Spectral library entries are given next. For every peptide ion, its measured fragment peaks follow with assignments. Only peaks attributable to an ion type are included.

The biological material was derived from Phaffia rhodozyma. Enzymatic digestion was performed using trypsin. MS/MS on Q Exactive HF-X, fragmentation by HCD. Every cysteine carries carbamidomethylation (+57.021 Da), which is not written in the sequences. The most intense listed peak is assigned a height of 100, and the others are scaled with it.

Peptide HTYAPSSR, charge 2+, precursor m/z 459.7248
110.071:100 [imm. H]
450.719:54 [p-H2O++]
680.336:54 [y6]
781.383:47 [y7]
239.114:31 [b2]
446.236:16 [y4]
517.272:15 [y5]
429.209:14 [y4-NH3]
175.119:13 [y1]
211.119:9 [a2]
158.092:4 [y1-NH3]
763.374:3 [y7-H2O]
221.103:3 [b2-H2O]
185.092:3 [int PS]
473.214:2 [b4]
500.245:2 [y5-NH3]
402.174:2 [b3]
455.204:2 [b4-H2O]
662.326:2 [y6-H2O]
245.124:2 [y2-NH3]
Reliability: almost certain

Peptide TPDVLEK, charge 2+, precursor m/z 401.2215
350.697:100 [y6++]
603.335:40 [y5]
700.387:30 [y6]
147.113:18 [y1]
488.308:17 [y4]
171.113:17 [a2]
312.155:16 [int PDV]
213.087:15 [int PD]
129.102:15 [y1-H2O]
389.239:14 [y3]
130.086:12 [y1-NH3]
276.155:11 [y2]
258.145:8 [y2-H2O]
199.108:7 [b2]
554.282:6 [int PDVLE]
314.134:6 [b3]
425.239:6 [int PDVL]
185.092:6 [int PD-CO]
215.103:5 [int DV]
328.186:4 [int DVL]
243.133:4 [int LE]
413.203:3 [b4]
341.692:3 [y6-H2O++]
526.288:3 [b5]
392.215:3 [p-H2O++]
395.192:2 [b4-H2O]
187.107:2 [int DV-CO]
385.208:2 [a4]
296.124:2 [b3-H2O]
457.229:2 [int DVLE]
181.097:2 [b2-H2O]
213.160:2 [int VL]
508.276:1 [b5-H2O]
Reliability: almost certain